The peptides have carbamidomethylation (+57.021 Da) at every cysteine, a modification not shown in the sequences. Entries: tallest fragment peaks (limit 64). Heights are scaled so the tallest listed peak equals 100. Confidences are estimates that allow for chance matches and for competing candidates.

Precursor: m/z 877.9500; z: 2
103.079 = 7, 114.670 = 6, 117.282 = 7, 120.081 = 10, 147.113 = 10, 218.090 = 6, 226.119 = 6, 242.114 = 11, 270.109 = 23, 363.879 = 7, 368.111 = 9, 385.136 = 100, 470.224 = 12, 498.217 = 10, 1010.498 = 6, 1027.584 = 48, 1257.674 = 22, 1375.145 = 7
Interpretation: (+26.02)-NEDITEPQSILAAAEK
Match confidence: 35%
Other contenders: none close
Matched peaks: y1+ (147.113), y10+ (1027.584), y12+ (1257.674), b2+ (270.109), b3+ (385.136), b4+ (498.217), b3-NH3+ (368.111), a2+ (242.114), a4+ (470.224), internal PQ (226.119)

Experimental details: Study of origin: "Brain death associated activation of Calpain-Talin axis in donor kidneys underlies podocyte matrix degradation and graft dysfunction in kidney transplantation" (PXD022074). The sample is from Homo sapiens. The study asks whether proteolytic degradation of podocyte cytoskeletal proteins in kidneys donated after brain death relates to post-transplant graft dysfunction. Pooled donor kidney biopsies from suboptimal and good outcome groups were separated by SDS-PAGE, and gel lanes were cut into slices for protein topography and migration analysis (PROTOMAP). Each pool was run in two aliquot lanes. Recorded for this sample: run type: fraction series; material: kidney cortex biopsy, pooled; fraction: gel slice 19. Proteins were cut into peptides with trypsin. Mass spectrometer: Q Exactive HF.